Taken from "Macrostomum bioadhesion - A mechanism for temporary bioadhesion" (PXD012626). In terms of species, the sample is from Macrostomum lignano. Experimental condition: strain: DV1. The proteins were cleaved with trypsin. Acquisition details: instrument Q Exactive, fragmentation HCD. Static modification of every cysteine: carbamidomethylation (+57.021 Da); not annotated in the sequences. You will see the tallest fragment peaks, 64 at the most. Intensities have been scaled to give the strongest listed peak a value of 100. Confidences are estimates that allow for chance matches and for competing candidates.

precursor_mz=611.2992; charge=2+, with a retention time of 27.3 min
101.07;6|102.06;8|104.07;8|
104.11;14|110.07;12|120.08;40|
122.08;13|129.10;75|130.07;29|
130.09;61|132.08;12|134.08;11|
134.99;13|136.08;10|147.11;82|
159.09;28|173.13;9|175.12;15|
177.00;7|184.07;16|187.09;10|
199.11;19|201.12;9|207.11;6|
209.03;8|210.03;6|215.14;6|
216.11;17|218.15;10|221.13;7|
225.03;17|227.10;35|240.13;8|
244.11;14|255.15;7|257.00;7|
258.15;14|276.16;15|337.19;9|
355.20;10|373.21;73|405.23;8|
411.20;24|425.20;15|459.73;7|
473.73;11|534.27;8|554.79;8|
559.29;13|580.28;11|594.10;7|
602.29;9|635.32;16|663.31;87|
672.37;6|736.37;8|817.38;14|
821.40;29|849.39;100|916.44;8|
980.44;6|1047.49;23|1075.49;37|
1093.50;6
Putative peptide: FTREEWPEK
Confidence: 99%
Chemical formula: C56H80N14O17; Mass error: +1.0 ppm; Explained intensity: 67%; Bond coverage: 6 of 8; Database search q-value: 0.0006; Order not fixed by the main ion series: F1-R3
Peak identities:
101.07;6 <n/a>|102.06;8 <immonium E>|104.07;8 <n/a>|
104.11;14 <n/a>|110.07;12 <n/a>|120.08;40 <immonium F>|
122.08;13 <n/a>|129.10;75 <y1-18>|130.07;29 <n/a>|
130.09;61 <y1-17>|132.08;12 <n/a>|134.08;11 <n/a>|
134.99;13 <n/a>|136.08;10 <n/a>|147.11;82 <y1>|
159.09;28 <immonium W>|173.13;9 <n/a>|175.12;15 <n/a>|
177.00;7 <n/a>|184.07;16 <n/a>|187.09;10 <n/a>|
199.11;19 <int. PE-28>|201.12;9 <n/a>|207.11;6 <n/a>|
209.03;8 <n/a>|210.03;6 <n/a>|215.14;6 <n/a>|
216.11;17 <n/a>|218.15;10 <n/a>|221.13;7 <a2>|
225.03;17 <n/a>|227.10;35 <int. PE>|240.13;8 <n/a>|
244.11;14 <n/a>|255.15;7 <n/a>|257.00;7 <n/a>|
258.15;14 <y2-18>|276.16;15 <y2>|337.19;9 <n/a>|
355.20;10 <y3-18>|373.21;73 <y3>|405.23;8 <b3>|
411.20;24 <n/a>|425.20;15 <b6(2+)>|459.73;7 <n/a>|
473.73;11 <b7(2+)>|534.27;8 <b4>|554.79;8 <n/a>|
559.29;13 <y4>|580.28;11 <n/a>|594.10;7 <n/a>|
602.29;9 <precursor-18(2+)>|635.32;16 <a5>|663.31;87 <b5>|
672.37;6 <n/a>|736.37;8 <n/a>|817.38;14 <n/a>|
821.40;29 <a6>|849.39;100 <b6>|916.44;8 <n/a>|
980.44;6 <n/a>|1047.49;23 <a8>|1075.49;37 <b8>|
1093.50;6 <n/a>